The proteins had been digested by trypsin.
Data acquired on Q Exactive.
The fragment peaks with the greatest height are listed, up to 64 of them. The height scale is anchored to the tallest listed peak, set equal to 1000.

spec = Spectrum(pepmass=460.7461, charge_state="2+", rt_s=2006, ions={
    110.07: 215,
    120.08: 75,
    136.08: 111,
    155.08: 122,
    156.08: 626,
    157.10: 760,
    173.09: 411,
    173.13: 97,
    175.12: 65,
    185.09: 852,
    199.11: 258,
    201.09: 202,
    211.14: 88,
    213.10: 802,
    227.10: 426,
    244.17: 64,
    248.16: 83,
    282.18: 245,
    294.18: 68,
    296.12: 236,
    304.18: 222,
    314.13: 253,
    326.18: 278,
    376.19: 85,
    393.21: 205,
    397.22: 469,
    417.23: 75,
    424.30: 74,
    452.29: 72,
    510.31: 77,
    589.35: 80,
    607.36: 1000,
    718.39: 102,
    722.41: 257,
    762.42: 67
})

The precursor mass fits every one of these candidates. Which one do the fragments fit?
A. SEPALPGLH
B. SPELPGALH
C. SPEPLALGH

Choice C (SPEPLALGH). Matching b and y ions: 6 for A, 7 for B and 10 for C.

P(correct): 0.99
Fragment ions: H immonium 110.07; y1 156.08; a2 157.10; b2 185.09; internal PE-CO 199.11; internal PL 211.14; y2 213.10; internal PE 227.10; internal PLA 282.18; b3-H2O 296.12; y6++ 304.18; b3 314.13; y3 326.18; y4 397.22; y8++ 417.23; internal PLALG 452.29; y5 510.31; y6 607.36; y7-H2O 718.39